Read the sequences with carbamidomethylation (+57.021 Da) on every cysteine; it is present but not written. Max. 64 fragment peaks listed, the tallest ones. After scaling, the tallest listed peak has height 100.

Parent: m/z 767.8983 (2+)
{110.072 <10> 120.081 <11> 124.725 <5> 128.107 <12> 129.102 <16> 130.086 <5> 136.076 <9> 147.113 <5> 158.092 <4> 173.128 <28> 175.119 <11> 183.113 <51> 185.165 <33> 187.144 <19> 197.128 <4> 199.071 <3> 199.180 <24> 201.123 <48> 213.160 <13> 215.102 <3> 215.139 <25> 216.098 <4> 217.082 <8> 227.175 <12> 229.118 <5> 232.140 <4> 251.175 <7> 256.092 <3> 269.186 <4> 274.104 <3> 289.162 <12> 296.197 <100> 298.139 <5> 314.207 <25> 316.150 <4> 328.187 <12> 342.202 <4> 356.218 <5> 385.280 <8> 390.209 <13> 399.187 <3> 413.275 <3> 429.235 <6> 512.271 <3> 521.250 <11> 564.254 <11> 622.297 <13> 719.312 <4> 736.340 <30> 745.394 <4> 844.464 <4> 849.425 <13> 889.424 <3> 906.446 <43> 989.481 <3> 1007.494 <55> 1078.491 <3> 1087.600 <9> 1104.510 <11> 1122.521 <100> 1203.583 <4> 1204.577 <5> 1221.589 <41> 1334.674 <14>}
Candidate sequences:
  VTLVDTGLNTMTGGR | very strong, 99%
Backbone bonds with an ion: 13 of 14
From protein: Glucose-1-phosphate cytidylyltransferase (rfbF, C7G9D9)
Organism: Roseburia intestinalis
Peak labels:
{110.072 <10>(?) 120.081 <11>(?) 124.725 <5>(?) 128.107 <12>(?) 129.102 <16>(?) 130.086 <5>(?) 136.076 <9>(?) 147.113 <5>(?) 158.092 <4>(y1-NH3) 173.128 <28>(a2) 175.119 <11>(y1) 183.113 <51>(b2-H2O) 185.165 <33>(internal-LV-CO) 187.144 <19>(internal-TL-CO) 197.128 <4>(internal-TL-H2O) 199.071 <3>(internal-DT-H2O) 199.180 <24>(?) 201.123 <48>(b2) 213.160 <13>(internal-LV) 215.102 <3>(internal-VD) 215.139 <25>(internal-TL) 216.098 <4>(internal-NT) 217.082 <8>(internal-DT) 227.175 <12>(?) 229.118 <5>(?) 232.140 <4>(y2) 251.175 <7>(?) 256.092 <3>(internal-DTG-H2O) 269.186 <4>(?) 274.104 <3>(internal-DTG) 289.162 <12>(y3) 296.197 <100>(b3-H2O) 298.139 <5>(internal-VDT-H2O) 314.207 <25>(b3) 316.150 <4>(internal-VDT) 328.187 <12>(internal-LVD) 342.202 <4>(?) 356.218 <5>(?) 385.280 <8>(a4) 390.209 <13>(y4) 399.187 <3>(?) 413.275 <3>(b4) 429.235 <6>(internal-TLVD) 512.271 <3>(?) 521.250 <11>(y5) 564.254 <11>(?) 622.297 <13>(y6) 719.312 <4>(y7-NH3) 736.340 <30>(y7) 745.394 <4>(?) 844.464 <4>(?) 849.425 <13>(y8) 889.424 <3>(y9-NH3) 906.446 <43>(y9) 989.481 <3>(y10-H2O) 1007.494 <55>(y10) 1078.491 <3>(?) 1087.600 <9>(?) 1104.510 <11>(y11-H2O) 1122.521 <100>(y11) 1203.583 <4>(y12-H2O) 1204.577 <5>(y12-H2O 13C) 1221.589 <41>(y12) 1334.674 <14>(y13)}

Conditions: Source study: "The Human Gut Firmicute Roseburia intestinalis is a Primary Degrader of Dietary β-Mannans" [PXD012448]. Sample from Roseburia intestinalis L1-82. Sample details: strain: L1-82; genome: PRJNA30005; medium: YCFA with 0.5% acetylated galactoglucomannan; time: mid-exponential phase. Digested with trypsin. How were the spectra acquired? On Q Exactive, using HCD.